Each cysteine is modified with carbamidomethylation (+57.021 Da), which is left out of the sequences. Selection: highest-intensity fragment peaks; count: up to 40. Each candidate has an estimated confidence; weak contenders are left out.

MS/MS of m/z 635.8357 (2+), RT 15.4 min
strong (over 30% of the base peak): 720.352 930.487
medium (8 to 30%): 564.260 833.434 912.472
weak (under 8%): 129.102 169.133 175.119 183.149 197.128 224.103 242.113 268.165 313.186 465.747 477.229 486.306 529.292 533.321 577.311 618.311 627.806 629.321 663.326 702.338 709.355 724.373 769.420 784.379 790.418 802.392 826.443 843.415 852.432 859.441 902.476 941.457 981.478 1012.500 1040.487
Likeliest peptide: GSPVPIGVSSQDK
Conf.: 99%
Mods: none
Chemical formula: C54H91N15O20
Theoretical neutral mass: 1269.6565 Da
Precursor mass error: +0.3 ppm
Matched intensity: 71%
Bond coverage: 7 of 12
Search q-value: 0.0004
Protein match: glutaredoxin-dependent peroxiredoxin (PPAR00522_LOCUS1923, A0A7S0UQP9)
Order taken from the database: G1-P3, S10-K13
Fragment assignments: 129.102 [y1-H2O]; 169.133 [PV-CO internal]; 197.128 [PV internal]; 224.103 [b3-H2O]; 242.113 [b3]; 268.165 [PIG internal]; 465.747 [y9^2]; 477.229 [y4]; 564.260 [y5]; 663.326 [y6]; 702.338 [y7-H2O]; 720.352 [y7]; 833.434 [y8]; 912.472 [y9-H2O]; 930.487 [y9]
Likely also present: MEADGPADLPTR [z=2] - 175.119 [y1]; 486.306 [y4]; 769.420 [y7]; 826.443 [y8]; 1012.500 [y10]

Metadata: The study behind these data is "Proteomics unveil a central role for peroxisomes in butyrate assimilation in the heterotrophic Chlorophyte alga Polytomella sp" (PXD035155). This one is from Polytomella sp. SAG 198.80. The sample: strain: SAG 198.80; material: cells; medium: HAP medium with acetate (1 gC/L); time: exponential growth phase. Digestion was done with trypsin. The experiment used Q Exactive HF as its mass spectrometer.